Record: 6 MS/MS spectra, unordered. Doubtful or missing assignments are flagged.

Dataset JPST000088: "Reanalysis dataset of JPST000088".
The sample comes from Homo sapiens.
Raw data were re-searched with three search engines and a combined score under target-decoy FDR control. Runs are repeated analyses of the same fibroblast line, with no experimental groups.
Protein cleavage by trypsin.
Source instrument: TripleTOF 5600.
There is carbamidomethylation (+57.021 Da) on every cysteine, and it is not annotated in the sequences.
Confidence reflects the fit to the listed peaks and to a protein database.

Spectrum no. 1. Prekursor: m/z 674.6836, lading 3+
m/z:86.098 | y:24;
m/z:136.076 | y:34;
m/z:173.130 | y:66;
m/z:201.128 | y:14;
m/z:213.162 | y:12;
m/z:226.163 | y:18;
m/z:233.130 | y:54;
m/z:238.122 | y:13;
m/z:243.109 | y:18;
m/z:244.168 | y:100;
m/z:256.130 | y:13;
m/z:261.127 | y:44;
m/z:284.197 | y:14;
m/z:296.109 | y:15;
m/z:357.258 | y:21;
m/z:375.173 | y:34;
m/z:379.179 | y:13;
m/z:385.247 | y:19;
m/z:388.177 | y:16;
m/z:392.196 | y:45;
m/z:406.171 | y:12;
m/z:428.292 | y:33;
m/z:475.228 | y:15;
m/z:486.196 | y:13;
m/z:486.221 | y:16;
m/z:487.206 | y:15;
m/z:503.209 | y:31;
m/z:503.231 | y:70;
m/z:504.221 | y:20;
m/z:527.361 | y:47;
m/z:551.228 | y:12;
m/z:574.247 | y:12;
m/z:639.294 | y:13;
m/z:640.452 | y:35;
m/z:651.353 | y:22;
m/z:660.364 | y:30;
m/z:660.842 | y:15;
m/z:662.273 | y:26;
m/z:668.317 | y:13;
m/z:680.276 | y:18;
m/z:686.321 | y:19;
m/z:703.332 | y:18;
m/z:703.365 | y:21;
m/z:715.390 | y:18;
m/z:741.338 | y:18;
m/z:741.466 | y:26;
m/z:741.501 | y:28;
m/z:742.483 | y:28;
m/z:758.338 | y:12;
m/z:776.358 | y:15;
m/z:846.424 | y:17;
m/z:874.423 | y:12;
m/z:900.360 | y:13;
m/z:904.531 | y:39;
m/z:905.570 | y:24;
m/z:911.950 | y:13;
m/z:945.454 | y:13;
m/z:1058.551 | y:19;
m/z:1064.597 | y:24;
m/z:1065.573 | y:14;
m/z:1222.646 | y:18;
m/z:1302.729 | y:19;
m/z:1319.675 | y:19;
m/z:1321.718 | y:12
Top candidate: SLPYNQPGTCYTLVALPK (good)
Labelled peaks: 86.098 -> Imm-L/I, 136.076 -> Imm-Y, 173.130 -> a2, 201.128 -> b2, 238.122 -> internal-PGT-H2O, 244.168 -> y2, 256.130 -> internal-PGT, 357.258 -> y3, 375.173 -> internal-PYN, 385.247 -> internal-TLVA, 428.292 -> y4, 503.231 -> internal-PYNQ, 527.361 -> y5, 640.452 -> y6, 651.353 -> y12-H2O²⁺, 660.364 -> y12²⁺, 680.276 -> internal-PGTCYT, 686.321 -> b6-NH3, 715.390 -> y13-H2O²⁺, 741.501 -> y7, 1064.597 -> y9, 1222.646 -> y11

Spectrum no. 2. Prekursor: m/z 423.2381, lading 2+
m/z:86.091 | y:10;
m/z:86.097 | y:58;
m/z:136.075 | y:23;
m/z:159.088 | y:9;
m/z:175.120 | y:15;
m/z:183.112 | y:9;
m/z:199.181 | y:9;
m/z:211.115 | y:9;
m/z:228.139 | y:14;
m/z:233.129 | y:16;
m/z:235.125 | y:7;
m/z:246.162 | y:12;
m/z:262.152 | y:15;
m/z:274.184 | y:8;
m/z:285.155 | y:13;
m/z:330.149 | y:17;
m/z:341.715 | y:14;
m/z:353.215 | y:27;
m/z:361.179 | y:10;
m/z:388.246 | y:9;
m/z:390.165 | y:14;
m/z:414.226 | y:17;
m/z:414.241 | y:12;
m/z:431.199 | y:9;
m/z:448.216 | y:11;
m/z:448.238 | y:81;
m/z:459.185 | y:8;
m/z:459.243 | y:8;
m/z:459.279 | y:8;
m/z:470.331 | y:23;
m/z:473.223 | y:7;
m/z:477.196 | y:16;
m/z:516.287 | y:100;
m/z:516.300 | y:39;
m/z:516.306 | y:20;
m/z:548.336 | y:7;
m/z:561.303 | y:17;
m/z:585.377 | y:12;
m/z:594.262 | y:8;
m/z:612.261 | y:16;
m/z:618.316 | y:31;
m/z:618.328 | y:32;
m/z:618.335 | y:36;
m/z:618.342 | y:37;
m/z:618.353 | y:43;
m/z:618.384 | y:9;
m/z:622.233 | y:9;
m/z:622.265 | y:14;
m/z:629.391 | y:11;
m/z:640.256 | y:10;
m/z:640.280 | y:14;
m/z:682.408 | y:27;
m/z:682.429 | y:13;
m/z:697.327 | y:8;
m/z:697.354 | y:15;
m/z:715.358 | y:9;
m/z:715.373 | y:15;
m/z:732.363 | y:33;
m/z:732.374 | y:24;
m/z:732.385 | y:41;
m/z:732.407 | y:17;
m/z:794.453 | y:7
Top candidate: LNGLWSR (good)
Labelled peaks: 86.097 -> Imm-L/I, 175.120 -> y1, 262.152 -> y2, 285.155 -> b3, 414.226 -> prec-H2O²⁺, 431.199 -> y3-NH3, 448.238 -> y3, 618.335 -> y5, 715.358 -> y6-NH3, 732.374 -> y6

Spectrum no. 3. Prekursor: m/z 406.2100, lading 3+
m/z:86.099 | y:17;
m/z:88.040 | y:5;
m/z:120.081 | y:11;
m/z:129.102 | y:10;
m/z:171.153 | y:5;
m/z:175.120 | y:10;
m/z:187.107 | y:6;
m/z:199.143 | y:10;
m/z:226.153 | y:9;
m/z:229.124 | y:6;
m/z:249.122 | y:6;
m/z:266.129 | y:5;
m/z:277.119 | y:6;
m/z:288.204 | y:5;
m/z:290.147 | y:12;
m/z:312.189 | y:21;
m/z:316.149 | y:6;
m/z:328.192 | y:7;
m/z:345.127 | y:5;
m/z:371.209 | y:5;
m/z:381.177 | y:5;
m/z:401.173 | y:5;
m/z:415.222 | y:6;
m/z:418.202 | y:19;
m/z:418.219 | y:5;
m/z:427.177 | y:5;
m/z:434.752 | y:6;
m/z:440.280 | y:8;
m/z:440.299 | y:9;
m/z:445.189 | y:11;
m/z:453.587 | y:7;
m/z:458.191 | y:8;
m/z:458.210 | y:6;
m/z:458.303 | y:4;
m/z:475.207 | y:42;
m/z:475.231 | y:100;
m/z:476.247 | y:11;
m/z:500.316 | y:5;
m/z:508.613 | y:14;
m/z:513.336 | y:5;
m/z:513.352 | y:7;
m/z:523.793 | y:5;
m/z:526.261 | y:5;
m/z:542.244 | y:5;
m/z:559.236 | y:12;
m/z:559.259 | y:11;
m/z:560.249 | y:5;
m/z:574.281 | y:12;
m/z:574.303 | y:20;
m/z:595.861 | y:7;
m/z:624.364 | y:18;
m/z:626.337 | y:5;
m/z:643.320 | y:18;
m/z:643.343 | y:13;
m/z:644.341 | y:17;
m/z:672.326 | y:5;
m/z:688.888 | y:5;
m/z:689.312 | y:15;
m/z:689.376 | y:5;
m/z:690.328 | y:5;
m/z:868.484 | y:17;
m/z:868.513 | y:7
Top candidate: VVESLDVGQDR (firm)
Labelled peaks: 86.099 -> Imm-L/I, 88.040 -> Imm-D, 175.120 -> y1, 199.143 -> b2, 290.147 -> y2, 316.149 -> internal-VES, 328.192 -> b3, 401.173 -> y3-NH3, 415.222 -> b4, 418.202 -> y3, 458.191 -> y4-NH3, 475.231 -> y4, 574.303 -> y5, 643.320 -> b6, 689.312 -> y6

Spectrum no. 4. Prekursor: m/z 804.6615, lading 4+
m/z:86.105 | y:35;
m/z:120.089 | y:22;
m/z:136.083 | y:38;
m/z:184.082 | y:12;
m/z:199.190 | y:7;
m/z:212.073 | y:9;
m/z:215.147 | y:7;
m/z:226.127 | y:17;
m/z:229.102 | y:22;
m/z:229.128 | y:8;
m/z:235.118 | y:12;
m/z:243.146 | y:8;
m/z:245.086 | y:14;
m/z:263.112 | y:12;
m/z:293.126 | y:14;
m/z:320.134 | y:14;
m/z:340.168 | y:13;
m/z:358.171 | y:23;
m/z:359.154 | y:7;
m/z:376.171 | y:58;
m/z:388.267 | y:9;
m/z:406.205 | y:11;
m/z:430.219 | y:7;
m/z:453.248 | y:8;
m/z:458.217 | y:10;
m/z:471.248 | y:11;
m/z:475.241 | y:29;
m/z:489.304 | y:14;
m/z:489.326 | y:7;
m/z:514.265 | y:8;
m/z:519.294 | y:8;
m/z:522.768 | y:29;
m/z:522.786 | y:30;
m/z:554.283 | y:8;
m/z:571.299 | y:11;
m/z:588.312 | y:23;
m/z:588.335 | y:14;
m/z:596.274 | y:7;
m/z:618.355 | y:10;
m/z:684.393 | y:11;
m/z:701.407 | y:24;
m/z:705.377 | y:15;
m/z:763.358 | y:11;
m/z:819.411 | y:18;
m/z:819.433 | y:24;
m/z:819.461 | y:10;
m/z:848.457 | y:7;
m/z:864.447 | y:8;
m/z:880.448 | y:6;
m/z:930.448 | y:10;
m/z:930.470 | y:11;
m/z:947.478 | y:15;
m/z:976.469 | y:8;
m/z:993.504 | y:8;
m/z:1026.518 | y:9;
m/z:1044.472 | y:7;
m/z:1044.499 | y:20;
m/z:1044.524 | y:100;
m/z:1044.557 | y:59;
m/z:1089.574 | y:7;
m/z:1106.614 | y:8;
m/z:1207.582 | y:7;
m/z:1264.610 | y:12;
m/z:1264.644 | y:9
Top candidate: NNFVLIYELLDEILDFGYPQNSETGALK (good)
Labelled peaks: 359.154 -> internal-ETGA, 489.304 -> y5, 514.265 -> y10-NH3²⁺, 522.768 -> y10²⁺, 588.312 -> b5, 618.355 -> y6, 701.407 -> b6, 705.377 -> y7, 819.411 -> y8, 864.447 -> b7, 930.448 -> y9-NH3, 947.478 -> y9, 976.469 -> b8-NH3, 993.504 -> b8, 1026.518 -> y10-H2O, 1044.524 -> y10, 1089.574 -> b9-NH3, 1207.582 -> y11, 1264.610 -> y12

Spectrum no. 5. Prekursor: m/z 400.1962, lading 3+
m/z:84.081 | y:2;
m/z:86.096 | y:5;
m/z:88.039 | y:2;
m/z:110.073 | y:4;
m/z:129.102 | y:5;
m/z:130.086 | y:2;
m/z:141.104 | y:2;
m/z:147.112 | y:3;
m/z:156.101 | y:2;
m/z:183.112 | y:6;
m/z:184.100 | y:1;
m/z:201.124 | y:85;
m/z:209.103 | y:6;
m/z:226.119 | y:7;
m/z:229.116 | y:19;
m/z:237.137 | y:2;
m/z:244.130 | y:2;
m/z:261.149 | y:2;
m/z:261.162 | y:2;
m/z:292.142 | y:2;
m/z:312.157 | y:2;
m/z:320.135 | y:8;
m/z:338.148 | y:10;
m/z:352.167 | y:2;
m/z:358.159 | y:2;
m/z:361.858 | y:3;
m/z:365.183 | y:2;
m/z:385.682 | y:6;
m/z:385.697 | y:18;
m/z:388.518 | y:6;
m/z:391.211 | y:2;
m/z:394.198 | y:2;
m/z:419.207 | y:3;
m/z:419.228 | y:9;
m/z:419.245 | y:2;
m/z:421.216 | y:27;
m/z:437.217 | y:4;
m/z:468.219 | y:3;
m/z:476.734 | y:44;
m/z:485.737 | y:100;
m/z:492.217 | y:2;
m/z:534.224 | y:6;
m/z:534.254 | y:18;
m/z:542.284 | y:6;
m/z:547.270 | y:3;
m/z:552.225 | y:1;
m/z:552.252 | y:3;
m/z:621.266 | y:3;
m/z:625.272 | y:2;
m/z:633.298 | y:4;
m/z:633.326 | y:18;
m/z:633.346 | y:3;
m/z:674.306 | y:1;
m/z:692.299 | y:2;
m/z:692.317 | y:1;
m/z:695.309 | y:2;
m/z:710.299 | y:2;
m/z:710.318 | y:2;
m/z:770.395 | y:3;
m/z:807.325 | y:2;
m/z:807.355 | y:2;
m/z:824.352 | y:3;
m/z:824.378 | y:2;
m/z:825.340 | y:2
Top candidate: VEEAM[Oxidation]FTSLR (tentative)
Labelled peaks: 86.096 -> Imm-L/I, 201.124 -> a2, 229.116 -> b2, 358.159 -> b3, 385.697 -> y6²⁺, 394.198 -> prec-H2O³⁺, 421.216 -> y7²⁺, 476.734 -> y8-H2O²⁺, 485.737 -> y8²⁺, 770.395 -> y6, 824.352 -> b7

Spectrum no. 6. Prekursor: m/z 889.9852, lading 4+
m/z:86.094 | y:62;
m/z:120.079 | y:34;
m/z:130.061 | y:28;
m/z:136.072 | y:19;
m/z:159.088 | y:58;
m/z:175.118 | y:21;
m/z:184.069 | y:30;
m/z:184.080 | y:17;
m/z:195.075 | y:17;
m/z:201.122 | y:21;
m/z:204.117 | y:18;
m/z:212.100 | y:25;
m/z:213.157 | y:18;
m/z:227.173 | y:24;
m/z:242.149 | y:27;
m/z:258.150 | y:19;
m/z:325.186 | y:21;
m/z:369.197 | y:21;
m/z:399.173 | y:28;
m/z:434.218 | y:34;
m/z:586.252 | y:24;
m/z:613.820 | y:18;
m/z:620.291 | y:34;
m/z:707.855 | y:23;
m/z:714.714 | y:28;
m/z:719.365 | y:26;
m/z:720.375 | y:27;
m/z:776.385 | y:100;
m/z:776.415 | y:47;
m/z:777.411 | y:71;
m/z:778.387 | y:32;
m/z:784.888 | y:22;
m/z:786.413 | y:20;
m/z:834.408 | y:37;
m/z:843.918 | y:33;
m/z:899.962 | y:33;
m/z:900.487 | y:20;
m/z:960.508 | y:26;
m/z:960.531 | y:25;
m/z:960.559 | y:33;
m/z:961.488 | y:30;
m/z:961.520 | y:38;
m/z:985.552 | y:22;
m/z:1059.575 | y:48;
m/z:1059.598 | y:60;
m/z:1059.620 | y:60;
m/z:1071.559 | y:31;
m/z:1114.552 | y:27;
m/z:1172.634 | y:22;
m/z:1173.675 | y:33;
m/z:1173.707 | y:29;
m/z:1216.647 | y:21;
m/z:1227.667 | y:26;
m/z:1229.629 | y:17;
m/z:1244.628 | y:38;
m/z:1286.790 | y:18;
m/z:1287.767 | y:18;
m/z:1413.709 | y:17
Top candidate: QTSESTNQRVLWWSILQTLILVAIGVWQMR (good)
Labelled peaks: 86.094 -> Imm-L/I, 175.118 -> y1, 212.100 -> b2-H2O, 242.149 -> internal-AIG, 434.218 -> y3, 620.291 -> y4, 719.365 -> y5, 776.385 -> y6, 960.508 -> y8, 1059.575 -> y9, 1244.628 -> b11